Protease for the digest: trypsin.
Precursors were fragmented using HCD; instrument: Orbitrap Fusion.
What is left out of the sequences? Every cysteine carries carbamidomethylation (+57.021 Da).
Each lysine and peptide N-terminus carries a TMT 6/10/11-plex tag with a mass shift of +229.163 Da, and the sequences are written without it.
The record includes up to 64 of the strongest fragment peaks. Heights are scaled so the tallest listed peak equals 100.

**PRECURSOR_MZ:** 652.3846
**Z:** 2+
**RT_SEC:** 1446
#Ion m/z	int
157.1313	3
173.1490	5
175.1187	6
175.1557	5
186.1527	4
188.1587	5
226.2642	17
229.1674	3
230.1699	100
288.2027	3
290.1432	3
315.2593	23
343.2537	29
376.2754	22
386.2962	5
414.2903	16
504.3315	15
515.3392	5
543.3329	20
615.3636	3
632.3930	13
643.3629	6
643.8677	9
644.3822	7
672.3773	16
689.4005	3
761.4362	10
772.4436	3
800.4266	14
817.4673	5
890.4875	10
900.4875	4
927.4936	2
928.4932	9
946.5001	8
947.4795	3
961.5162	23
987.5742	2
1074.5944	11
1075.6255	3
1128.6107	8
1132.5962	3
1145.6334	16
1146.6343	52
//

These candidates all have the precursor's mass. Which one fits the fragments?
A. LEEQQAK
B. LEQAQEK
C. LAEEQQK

(C)
In terms of matched b and y ions, the counts are 4 for A, 4 for B and 12 for C.

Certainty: 99%
Peak identities: 376.2754 is y1 +K | 504.3315 is y2 +Q | 632.3930 is y3 +Q | 761.4362 is y4 +E | 890.4875 is y5 +E | 961.5162 is y6 +A | 343.2537 is b1 +L | 414.2903 is b2 +A | 543.3329 is b3 +E | 672.3773 is b4 +E | 800.4266 is b5 +Q | 928.4932 is b6 +Q | 615.3636 is y3-NH3 | 315.2593 is a1 | 386.2962 is a2 | 515.3392 is a3 | 644.3822 is a4 | 772.4436 is a5 | 643.8677 is parent-NH3^2+ | 230.1699 is whole tag